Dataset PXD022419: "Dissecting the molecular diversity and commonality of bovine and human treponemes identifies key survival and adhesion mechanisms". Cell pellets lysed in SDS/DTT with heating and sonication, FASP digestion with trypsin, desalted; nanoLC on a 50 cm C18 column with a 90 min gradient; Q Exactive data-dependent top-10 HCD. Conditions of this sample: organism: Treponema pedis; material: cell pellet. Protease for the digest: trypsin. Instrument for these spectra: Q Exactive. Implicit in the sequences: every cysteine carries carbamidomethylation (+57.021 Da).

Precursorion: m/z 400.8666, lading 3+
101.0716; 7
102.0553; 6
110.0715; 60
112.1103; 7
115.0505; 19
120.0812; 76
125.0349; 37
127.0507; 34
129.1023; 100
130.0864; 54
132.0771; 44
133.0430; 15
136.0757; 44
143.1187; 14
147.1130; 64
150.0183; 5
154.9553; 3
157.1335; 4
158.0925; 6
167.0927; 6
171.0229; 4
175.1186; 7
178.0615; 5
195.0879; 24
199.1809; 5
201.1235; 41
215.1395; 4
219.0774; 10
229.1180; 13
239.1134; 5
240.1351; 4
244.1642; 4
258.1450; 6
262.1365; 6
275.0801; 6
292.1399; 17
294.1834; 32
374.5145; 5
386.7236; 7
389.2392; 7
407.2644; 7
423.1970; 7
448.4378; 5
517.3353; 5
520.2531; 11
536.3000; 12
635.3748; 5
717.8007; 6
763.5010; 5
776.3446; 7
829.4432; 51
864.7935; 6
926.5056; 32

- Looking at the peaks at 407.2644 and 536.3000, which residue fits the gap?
  The interval measures 129.0356 and matches glutamate (E), residue mass 129.0426.

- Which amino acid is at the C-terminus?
  Lysine [K].

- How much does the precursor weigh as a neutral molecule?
  Neutral mass: 1199.578 Da; formula: (m/z − 1.00728) × 3.

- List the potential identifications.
  - NCPGHVEIFK: 0.99

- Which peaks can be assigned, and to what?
  immonium E = 102.06 | immonium H = 110.07 | immonium F = 120.08 | y_1-H2O = 129.10 | y_1-NH3 = 130.09 | immonium C(cam) = 133.04 | y_1 = 147.11 | internal GH-CO = 167.09 | internal GH = 195.09 | internal VE-CO = 201.12 | internal VE = 229.12 | b_2 = 275.08 | internal PGH = 292.14 | y_2 = 294.18 | y_6^2+ = 386.72 | y_3 = 407.26 | internal GHVE = 423.20 | internal PGHVE = 520.25 | y_4 = 536.30 | y_5 = 635.37 | y_7 = 829.44 | y_8 = 926.51

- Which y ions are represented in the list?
  y1, y2, y3, y4, y5, y6, y7 and y8.